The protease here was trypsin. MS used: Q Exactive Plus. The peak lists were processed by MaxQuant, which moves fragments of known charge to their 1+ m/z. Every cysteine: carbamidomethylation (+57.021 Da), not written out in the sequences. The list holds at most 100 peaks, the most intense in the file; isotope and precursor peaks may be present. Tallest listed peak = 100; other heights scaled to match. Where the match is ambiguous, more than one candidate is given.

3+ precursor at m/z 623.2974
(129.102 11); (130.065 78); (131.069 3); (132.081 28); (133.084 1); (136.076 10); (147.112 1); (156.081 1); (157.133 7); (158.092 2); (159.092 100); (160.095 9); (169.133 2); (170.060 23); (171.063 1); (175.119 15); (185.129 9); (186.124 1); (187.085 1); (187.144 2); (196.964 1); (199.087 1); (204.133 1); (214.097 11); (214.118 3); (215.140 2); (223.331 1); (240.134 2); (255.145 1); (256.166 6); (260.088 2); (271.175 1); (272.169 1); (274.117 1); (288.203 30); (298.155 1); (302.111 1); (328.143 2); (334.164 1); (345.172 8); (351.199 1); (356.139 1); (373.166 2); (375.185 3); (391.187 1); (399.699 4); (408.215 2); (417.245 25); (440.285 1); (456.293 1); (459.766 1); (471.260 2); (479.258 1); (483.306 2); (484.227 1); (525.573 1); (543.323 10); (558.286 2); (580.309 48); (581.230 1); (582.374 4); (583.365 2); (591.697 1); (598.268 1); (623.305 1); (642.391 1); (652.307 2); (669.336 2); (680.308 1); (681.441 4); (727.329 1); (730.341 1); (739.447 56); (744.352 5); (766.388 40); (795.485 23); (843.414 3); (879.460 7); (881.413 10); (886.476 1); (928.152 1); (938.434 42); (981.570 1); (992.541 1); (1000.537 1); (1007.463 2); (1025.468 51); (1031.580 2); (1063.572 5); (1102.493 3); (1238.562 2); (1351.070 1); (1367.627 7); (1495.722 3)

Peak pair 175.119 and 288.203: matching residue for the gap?
The gap comes to 113.084. The residue that fits is leucine or isoleucine (L/I), residue mass 113.084.

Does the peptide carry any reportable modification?
No, none.

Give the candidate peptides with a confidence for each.
WWKENVSGDWYELR
How sure: confident

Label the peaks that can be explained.
imm(Y) at 136.076; y1-NH3 at 158.092; imm(W) at 159.092; imm(W)+i at 160.095; y1 at 175.119; internal NV-CO at 186.124; internal NV at 214.118; internal SGD at 260.088; y2-NH3 at 271.175; internal DW-CO at 274.117; y2 at 288.203; internal DW at 302.111; a2 at 345.172; b2 at 373.166; y5-NH3²⁺ at 375.185; y3 at 417.245; internal KENV at 471.260; y4 at 580.309; b5 at 744.352; y5 at 766.388; b6 at 843.414; y6 at 881.413; y7 at 938.434; y8-H2O at 1007.463; y8 at 1025.468; b9 at 1102.493; y11 at 1367.627; y12 at 1495.722

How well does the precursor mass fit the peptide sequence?
Expected m/z 623.2969; deviation +0.8 ppm.